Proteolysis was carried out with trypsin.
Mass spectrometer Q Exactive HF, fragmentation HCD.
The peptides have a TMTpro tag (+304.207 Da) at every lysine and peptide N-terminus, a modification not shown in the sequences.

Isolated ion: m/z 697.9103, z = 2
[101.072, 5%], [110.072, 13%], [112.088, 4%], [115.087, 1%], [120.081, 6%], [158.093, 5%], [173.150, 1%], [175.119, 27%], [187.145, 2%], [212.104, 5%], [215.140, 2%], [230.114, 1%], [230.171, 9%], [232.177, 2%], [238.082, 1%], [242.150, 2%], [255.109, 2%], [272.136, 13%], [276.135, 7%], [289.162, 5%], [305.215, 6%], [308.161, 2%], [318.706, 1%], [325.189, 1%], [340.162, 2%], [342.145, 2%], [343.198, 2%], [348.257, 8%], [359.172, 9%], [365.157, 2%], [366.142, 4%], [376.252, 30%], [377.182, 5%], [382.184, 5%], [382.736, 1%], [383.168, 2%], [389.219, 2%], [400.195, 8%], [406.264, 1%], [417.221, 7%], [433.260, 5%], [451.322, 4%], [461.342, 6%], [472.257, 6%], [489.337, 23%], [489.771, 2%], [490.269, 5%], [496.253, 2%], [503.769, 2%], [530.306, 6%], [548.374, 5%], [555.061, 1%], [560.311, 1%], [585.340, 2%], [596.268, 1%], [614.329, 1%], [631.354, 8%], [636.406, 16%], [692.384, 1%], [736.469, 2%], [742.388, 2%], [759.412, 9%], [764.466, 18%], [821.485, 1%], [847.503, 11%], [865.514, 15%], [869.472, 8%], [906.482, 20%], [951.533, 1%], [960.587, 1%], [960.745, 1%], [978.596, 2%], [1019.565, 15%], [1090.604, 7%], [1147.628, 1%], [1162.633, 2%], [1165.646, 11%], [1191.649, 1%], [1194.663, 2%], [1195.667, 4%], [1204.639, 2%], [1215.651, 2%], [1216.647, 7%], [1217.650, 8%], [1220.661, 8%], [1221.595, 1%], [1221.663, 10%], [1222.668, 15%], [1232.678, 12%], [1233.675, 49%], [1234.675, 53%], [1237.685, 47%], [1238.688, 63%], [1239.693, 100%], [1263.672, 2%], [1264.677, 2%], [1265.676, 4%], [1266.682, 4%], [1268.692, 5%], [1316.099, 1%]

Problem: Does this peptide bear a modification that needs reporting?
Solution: Negative.

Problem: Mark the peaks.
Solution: 101.072 -> Imm-Q; 112.088 -> Imm-R-17; 120.081 -> Imm-F; 158.093 -> y1-17; 175.119 -> y1; 272.136 -> y2-17; 289.162 -> y2; 305.215 -> intact tag; 325.189 -> internal QTI-18; 343.198 -> internal QTI; 348.257 -> a1; 359.172 -> internal FQT-18; 376.252 -> b1; 377.182 -> internal FQT; 389.219 -> internal IFQ; 400.195 -> y3-17; 417.221 -> y3; 461.342 -> a2; 489.337 -> b2; 490.269 -> internal IFQT; 530.306 -> y4; 614.329 -> y5-17; 631.354 -> y5; 636.406 -> b3; 736.469 -> a4; 742.388 -> y6-17; 759.412 -> y6; 764.466 -> b4; 847.503 -> b5-18; 865.514 -> b5; 906.482 -> y7; 960.587 -> b6-18; 978.596 -> b6; 1019.565 -> y8

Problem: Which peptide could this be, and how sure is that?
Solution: AIFQTIQNR (confidence 0.99)